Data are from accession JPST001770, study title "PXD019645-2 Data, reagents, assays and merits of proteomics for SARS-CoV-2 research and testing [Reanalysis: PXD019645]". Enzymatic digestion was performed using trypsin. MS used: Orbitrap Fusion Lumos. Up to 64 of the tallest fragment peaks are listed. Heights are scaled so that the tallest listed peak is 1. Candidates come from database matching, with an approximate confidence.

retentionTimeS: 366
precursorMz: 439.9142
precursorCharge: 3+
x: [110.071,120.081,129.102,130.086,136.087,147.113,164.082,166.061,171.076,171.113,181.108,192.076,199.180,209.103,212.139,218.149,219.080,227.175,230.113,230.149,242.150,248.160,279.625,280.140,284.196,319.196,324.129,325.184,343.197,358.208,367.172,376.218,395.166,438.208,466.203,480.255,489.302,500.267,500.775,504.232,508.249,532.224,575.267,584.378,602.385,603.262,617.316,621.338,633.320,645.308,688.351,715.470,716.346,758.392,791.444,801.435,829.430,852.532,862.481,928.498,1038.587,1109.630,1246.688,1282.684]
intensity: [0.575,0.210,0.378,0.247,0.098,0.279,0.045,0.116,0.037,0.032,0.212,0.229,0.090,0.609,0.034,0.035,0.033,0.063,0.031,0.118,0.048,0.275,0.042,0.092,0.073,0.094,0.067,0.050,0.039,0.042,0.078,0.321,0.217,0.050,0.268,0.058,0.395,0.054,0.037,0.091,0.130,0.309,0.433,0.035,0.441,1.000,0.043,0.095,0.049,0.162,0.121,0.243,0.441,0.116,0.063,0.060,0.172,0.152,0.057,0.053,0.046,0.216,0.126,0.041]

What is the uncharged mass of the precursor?
Multiplying (m/z − 1.00728) by 3 gives a neutral mass of 1316.721 Da.

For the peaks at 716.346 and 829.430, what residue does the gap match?
gap=113.084; residue=leucine or isoleucine (L/I); residue mass=113.084

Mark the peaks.
* 147.113 = y1 +K
* 248.160 = y2 +T
* 319.196 = y3 +A
* 376.218 = y4 +G
* 489.302 = y5 +L
* 602.385 = y6 +L
* 715.470 = y7 +L
* 852.532 = y8 +H
* 1038.587 = y10 +GE
* 1109.630 = y11 +A
* 1246.688 = y12 +H
* 209.103 = b2 +AH
* 280.140 = b3 +A
* 466.203 = b5 +GE
* 603.262 = b6 +H
* 716.346 = b7 +L
* 829.430 = b8 +L
* 500.267 = b10²⁺ +LG
* 129.102 = y1-H2O
* 130.086 = y1-NH3
* 230.149 = y2-H2O
* 358.208 = y4-H2O
* 584.378 = y6-H2O
* 181.108 = a2
* 438.208 = a5
* 575.267 = a6
* 688.351 = a7
* 801.435 = a8
* 171.113 = internal LG
* 199.180 = internal LL-CO
* 227.175 = internal LL
* 230.113 = internal GAT
* 242.150 = internal LGA
* 284.196 = internal LLG
* 324.129 = internal GEH
* 343.197 = internal LGAT
* 395.166 = internal HAGE
* 110.071 = H immonium

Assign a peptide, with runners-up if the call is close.
AHAGEHLLLGATK
ID confidence: very strong, 99%
Other candidates: none in contention